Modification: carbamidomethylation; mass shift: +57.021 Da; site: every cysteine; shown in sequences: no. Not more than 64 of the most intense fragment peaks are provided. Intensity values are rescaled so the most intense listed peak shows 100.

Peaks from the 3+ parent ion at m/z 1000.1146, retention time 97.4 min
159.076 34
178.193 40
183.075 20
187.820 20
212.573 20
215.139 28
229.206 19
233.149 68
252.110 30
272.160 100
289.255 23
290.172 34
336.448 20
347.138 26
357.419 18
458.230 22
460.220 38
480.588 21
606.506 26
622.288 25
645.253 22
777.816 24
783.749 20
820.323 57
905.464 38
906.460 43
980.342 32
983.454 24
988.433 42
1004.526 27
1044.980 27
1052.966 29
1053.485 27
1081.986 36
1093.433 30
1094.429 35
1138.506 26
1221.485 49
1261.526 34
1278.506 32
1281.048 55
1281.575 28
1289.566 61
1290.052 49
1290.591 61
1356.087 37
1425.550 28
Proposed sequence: KEAESCDCLQGFQLTHSLGGGTGSGMGTL
Confidence in the match: high
Modified residues: only the fixed ones
Formula: C122H196N36O46S3
Precursor error: -1.6 ppm
Specificity: one end was not made by the enzyme
Residues the ladder does not order: K1-E4, S5-D7, Q13-L18, G23-G25, T28-L29
Ion assignments:
m/z 272.160: y(3)-H2O
m/z 233.149: y(2)
m/z 1289.566: b(25)^2
m/z 820.323: b(7)
m/z 1281.048: b(25)-NH3^2
m/z 1221.485: b(10)
m/z 460.220: y(5)-H2O
m/z 1094.429: b(9) iso1
m/z 290.172: y(3)
m/z 159.076: GT internal
m/z 1278.506: b(11)
m/z 980.342: b(8)
m/z 1093.433: b(9)
m/z 1052.966: b(18)^2
m/z 215.139: y(2)-H2O
m/z 1425.550: b(12)
m/z 1138.506: b(21)^2
m/z 347.138: GMGT internal
m/z 622.288: y(7)
m/z 458.230: b(4)

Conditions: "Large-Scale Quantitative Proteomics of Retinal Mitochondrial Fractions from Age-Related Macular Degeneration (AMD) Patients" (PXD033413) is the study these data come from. Sample origin: Homo sapiens. Sample details: material: retinal pigment epithelium, organelle-enriched fraction; clinical group: early AMD (Minnesota Grading System stage 2). Proteolysis was carried out with trypsin. MS instrument: Orbitrap Fusion Lumos.